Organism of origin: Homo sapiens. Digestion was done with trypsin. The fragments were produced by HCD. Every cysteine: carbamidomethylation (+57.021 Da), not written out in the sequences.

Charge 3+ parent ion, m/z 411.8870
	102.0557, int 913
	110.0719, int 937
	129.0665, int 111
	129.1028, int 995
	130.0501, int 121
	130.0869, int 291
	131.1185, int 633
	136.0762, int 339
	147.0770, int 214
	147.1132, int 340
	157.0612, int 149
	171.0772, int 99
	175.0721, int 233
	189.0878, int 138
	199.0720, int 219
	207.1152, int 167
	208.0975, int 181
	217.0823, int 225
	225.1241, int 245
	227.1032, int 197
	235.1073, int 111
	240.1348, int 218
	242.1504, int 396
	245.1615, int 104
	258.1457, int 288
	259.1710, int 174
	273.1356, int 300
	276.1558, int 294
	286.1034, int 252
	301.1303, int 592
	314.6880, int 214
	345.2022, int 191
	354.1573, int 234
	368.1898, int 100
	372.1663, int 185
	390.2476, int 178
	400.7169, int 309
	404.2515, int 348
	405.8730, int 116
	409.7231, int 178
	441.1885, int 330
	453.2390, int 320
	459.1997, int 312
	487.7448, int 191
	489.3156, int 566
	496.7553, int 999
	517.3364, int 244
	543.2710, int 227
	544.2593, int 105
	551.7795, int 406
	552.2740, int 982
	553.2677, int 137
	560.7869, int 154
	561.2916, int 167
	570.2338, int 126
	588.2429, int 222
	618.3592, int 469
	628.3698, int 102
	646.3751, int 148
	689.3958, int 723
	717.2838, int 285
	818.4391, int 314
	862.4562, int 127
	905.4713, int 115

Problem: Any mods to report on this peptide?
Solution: No, none to report.

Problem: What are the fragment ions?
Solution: 147.1132 -> y_1+, 390.2476 -> y_3+, 489.3156 -> y_4+, 245.1615 -> y_4++, 618.3592 -> y_5+, 689.3958 -> y_6+, 345.2022 -> y_6++, 818.4391 -> y_7+, 409.7231 -> y_7++, 905.4713 -> y_8+, 453.2390 -> y_8++, 496.7553 -> y_9++, 560.7869 -> y_10++, 242.1504 -> b_2+, 129.1028 -> y_1-H2O+, 130.0869 -> y_1-NH3+, 400.7169 -> y_7-H2O++, 487.7448 -> y_9-H2O++, 551.7795 -> y_10-H2O++, 552.2740 -> y_10-NH3++, 225.1241 -> b_2-NH3+, 102.0557 -> immonium E, 561.2916 -> y_10++ isotope

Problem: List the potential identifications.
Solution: LQSSEAEVRSK [high]

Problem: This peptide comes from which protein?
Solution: Ribosome-binding protein 1 (RRBP1, Q9P2E9), residues 922 to 932.

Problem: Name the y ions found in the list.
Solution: y1, y3, y4, y5, y6, y7, y8, y9 and y10.

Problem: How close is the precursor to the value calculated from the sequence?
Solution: The m/z should be 411.8860 in theory, so the error is +2.5 ppm.

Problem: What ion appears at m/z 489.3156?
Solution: The annotation at m/z 489.3156 is y_4+, which stands for the last 4 residues (VRSK), charge 1+.